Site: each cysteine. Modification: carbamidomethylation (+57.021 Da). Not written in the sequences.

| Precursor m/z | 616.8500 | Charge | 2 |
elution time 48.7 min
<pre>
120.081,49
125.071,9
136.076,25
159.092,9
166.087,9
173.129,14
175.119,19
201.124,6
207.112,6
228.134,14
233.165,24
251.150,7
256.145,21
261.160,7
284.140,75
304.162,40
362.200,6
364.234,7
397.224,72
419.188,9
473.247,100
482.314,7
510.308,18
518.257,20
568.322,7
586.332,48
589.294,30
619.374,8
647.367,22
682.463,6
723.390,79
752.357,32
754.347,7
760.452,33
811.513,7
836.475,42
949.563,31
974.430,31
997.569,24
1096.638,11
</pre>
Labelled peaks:
- 175.119: y1 +R
- 473.247: y5
- 586.332: y6 +L
- 723.390: y7 +H
- 362.200: y7(2+)
- 836.475: y8 +L
- 949.563: y9 +L
- 568.322: y10(2+) +W
- 284.140: b2 +PW
- 397.224: b3 +L
- 510.308: b4 +L
- 647.367: b5 +H
- 760.452: b6 +L
- 256.145: a2
- 482.314: a4
- 619.374: a5
- 251.150: LH internal
- 364.234: LLH internal
- 159.092: W immonium
Peptide call: PWLLHLPGSGR
Match confidence: 0.99
Chemical formula: C58H89N17O13; Theoretical neutral mass: 1231.6826 Da; Mass error: +2.3 ppm; Share of listed intensity explained: 62%; Bond coverage: 7 of 10; Source protein: Gamma-glutamylaminecyclotransferase (GGACT, Q9BVM4)

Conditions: Organism of origin: Homo sapiens. Acquired with HCD fragmentation.